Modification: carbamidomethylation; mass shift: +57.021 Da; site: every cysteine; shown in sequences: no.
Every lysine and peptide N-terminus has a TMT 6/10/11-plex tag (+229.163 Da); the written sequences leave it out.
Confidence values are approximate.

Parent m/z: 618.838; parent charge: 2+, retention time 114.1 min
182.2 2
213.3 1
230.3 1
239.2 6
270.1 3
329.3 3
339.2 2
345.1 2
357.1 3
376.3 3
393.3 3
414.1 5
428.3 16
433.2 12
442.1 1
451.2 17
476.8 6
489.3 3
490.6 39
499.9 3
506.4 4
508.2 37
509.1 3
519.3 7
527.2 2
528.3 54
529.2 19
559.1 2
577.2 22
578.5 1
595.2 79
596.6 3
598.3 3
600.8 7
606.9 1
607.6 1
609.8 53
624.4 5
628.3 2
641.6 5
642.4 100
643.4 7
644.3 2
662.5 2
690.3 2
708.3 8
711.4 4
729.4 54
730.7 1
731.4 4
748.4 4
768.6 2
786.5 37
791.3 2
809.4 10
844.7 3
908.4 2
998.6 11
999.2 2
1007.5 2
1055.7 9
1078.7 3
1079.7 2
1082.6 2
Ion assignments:
239.2,y2
451.2,y4
508.2,y5
595.2,y6
708.3,y7
809.4,y8
908.4,y9
329.3,b1
428.3,b2
642.4,b4
729.4,b5
786.5,b6
998.6,b8
1055.7,b9
433.2,y4-H2O
577.2,y6-H2O
624.4,b4-H2O
711.4,b5-H2O
609.8,precursor-H2O++
509.1,y5 isotope
643.4,b4 isotope
Peptide candidates:
1. VVTISGPDGY (99%)
Mods: only the fixed ones | Molecular formula: C53[13C]4H90N11[15N]O18 | Calculated monoisotopic mass: 1235.6601 Da | Matched intensity: 69% | Cleavages seen: 8 of 9 | Precursor neutral mass: 1235.661 Da | Cleavage: one end was not made by the enzyme

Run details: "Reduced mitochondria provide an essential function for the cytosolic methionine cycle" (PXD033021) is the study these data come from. Sample source (organism): Paratrimastix pyriformis. Sample conditions: material: cells; tmt channels: differential centrifugation subcellular fractions (LOPIT). Digestion enzyme: trypsin. Data were collected with CID fragmentation on Orbitrap Fusion. Fragments were measured at unit resolution, so match them within 0.5 m/z.